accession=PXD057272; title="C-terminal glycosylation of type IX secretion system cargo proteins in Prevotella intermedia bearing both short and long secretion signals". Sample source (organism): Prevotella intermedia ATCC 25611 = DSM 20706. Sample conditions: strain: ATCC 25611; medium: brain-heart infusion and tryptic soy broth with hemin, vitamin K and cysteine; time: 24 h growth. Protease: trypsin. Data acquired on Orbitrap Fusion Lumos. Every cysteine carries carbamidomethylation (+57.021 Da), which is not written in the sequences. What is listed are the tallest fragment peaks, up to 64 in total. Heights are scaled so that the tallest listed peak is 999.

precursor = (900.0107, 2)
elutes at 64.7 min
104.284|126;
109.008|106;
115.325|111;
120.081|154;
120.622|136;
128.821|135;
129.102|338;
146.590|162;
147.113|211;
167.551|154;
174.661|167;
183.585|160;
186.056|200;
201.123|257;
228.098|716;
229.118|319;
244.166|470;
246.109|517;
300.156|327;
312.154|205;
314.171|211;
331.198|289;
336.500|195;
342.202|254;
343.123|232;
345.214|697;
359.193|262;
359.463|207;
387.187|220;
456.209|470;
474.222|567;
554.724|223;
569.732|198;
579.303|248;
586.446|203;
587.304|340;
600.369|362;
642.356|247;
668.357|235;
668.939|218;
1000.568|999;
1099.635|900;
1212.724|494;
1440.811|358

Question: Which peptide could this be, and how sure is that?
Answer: SSAIDILVVDSVAALTPK (confident, 99%)

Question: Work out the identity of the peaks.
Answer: 129.102 y1-18, 147.113 y1, 201.123 int. ID-28, 228.098 b3-18, 229.118 int. ID, 244.166 y2, 246.109 b3, 300.156 int. AID, 314.171 int. VVD, 331.198 a4, 342.202 int. IDI, 345.214 y3, 359.193 b4, 387.187 int. SAID, 456.209 b5-18, 474.222 b5, 587.304 b6, 600.369 y6, 1000.568 y10, 1099.635 y11, 1212.724 y12

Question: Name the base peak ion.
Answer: m/z 1000.568 represents y10, namely the last 10 residues (VDSVAALTPK), charge 1+.

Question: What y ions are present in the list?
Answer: y1, y2, y3, y6, y10, y11 and y12.

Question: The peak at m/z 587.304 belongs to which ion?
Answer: The m/z 587.304 peak is b6, meaning the first 6 residues (SSAIDI), charge 1+.